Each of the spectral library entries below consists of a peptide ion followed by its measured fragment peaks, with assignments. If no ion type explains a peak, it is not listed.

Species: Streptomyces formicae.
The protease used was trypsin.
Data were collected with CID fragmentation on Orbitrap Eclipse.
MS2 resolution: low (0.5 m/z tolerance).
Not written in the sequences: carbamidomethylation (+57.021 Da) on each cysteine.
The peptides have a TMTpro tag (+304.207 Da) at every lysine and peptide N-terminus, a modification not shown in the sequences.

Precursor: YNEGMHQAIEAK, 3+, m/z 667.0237
451.34 586 y1
452.34 153 y1 isotope
518.83 281 b6(2+)
522.40 670 y2
523.35 201 y2 isotope
550.83 181 y7(2+)
582.82 677 b7(2+)
618.29 999 b8(2+)
644.89 79 y9(2+)
651.48 991 y3
652.38 495 y3 isotope
674.83 149 b9(2+)
711.36 186 b3
739.34 420 b10(2+)
764.45 642 y4
765.47 238 y4 isotope
774.87 187 b11(2+)
835.57 513 y5
836.58 297 y5 isotope
899.43 271 b5
963.64 132 y6
1036.48 132 b6
Assignment confidence: high

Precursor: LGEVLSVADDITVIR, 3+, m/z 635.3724
288.22 351 y2
387.28 733 y3
388.27 261 y3 isotope
488.34 583 y4
537.31 813 b8(2+)
545.24 233 y10(2+)
595.07 850 b9(2+)
703.52 314 b4
716.46 364 y6
759.35 513 b12(2+)
799.93 519 b13-H2O(2+)
816.46 290 b5
831.41 799 y7
885.51 453 b6-H2O or y8-NH3
902.51 999 y8
1002.62 211 b7
Assignment confidence: high

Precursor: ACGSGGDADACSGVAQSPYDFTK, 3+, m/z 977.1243
376.22 79 b1
451.31 197 y1
537.86 149 y6(2+)
548.35 89 b9(2+)
552.37 268 y2
581.36 144 y7(2+)
583.73 70 b10(2+)
663.70 65 b11(2+)
680.84 118 y9(2+)
699.45 148 y3
726.77 221 b13-H2O(2+)
736.26 119 b13(2+)
785.35 418 b14(2+)
802.43 68 y12(2+)
814.44 168 y4
820.80 199 b15(2+)
882.32 69 y13(2+)
884.73 66 b16(2+)
909.40 79 b7
919.35 123 b17-H2O(2+)
928.33 905 b17(2+)
959.51 259 y5-H2O
980.37 73 b8
1056.55 57 y6-H2O
1074.59 999 y6
1075.56 299 y6 isotope
1095.42 172 b9
1161.60 695 y7
1162.69 200 y7 isotope
1166.46 228 b10
1167.45 80 b10 isotope
1189.40 78 b21(2+)
1240.07 181 b22(2+)
1289.61 144 y8
1290.62 72 y8 isotope
1326.53 162 b11
1342.74 77 y9-H2O
1360.74 292 y9
1361.63 144 y9 isotope
1413.55 77 b12
1569.66 391 b14
1570.68 113 b14 isotope
1640.69 135 b15
1641.67 70 b15 isotope
1768.65 161 b16
1769.73 78 b16 isotope
1855.73 94 b17
1856.79 84 b17 isotope
Assignment confidence: high

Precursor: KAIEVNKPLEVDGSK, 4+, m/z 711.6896
451.27 131 y1
461.37 165 b3(2+)
525.90 159 b4(2+)
575.85 75 b5(2+)
595.45 419 y3
596.42 84 y3 isotope
679.60 487 y13(3+)
750.86 999 b12(3+)
769.64 74 b13(3+)
809.43 113 y5
848.00 90 y10(2+)
962.05 105 y12(2+)
1045.36 74 y14-H2O(2+)
1148.64 138 y8
Assignment confidence: high